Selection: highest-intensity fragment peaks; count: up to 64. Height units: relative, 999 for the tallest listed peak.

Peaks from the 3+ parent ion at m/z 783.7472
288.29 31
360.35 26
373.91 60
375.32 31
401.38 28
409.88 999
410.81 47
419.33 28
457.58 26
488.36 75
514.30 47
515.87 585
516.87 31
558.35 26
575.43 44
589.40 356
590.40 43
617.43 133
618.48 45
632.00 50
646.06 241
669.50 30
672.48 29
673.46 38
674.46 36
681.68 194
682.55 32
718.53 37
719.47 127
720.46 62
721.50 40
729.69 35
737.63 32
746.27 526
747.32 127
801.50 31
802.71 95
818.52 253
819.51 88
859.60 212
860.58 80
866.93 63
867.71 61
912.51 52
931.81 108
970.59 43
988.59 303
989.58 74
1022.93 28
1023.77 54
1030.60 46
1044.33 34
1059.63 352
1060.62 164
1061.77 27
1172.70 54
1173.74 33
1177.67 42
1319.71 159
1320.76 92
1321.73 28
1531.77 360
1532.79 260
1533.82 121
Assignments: y3 +ISR at 375.32, y4 +L at 488.36, y5 +E at 617.43, y6^2 +E at 373.91, y7 +L at 859.60, y8 +E at 988.59, y9 +A at 1059.63, y10 +I at 1172.70, y11 +F at 1319.71, y13 +PD at 1531.77, b1 +(itraq8)-N at 419.33, b2 +R at 575.43, b2^2 at 288.29, b4 +QD at 818.52, b4^2 at 409.88, b6 +PD at 1030.60, b6^2 at 515.87, b7 +F at 1177.67, b7^2 at 589.40, b8^2 +I at 646.06, b9^2 +A at 681.68, b11^2 +EL at 802.71, b12^2 +E at 866.93, b13^2 +E at 931.81, y8-H2O at 970.59, b2-NH3 at 558.35, b4-NH3 at 801.50, b9-H2O^2 at 672.48, b10^2 or y6 at 746.27, y5 M+1 at 618.48, b4 M+1 at 819.51, y7 M+1 at 860.58, y8 M+1 at 989.58, y9 M+1 at 1060.62, y10 M+1 at 1173.74, y11 M+1 at 1320.76, y13 M+1 at 1532.79
Sequence: (itraq8)-NRQDPDFIAELEELISR
Confidence: 99%
Modified residues: an iTRAQ 8-plex tag on the N-terminus | Molecular formula: C95[13C]7H165N28[15N]O34 | Calculated mass: 2348.2279 Da | Precursor error: -3.5 ppm | Observed mass: 2348.220 Da | Residues the ladder does not order: Q3-D4, P5-D6, I15-R17

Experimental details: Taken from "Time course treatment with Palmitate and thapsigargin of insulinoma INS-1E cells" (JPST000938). The specimen is from Rattus rattus. Sample details: material: INS-1E insulinoma cells; strain: INS-1E. The digesting enzyme was trypsin. These are CID spectra acquired on LTQ Orbitrap Velos. Low-resolution MS/MS; allow 0.5 m/z on fragment masses.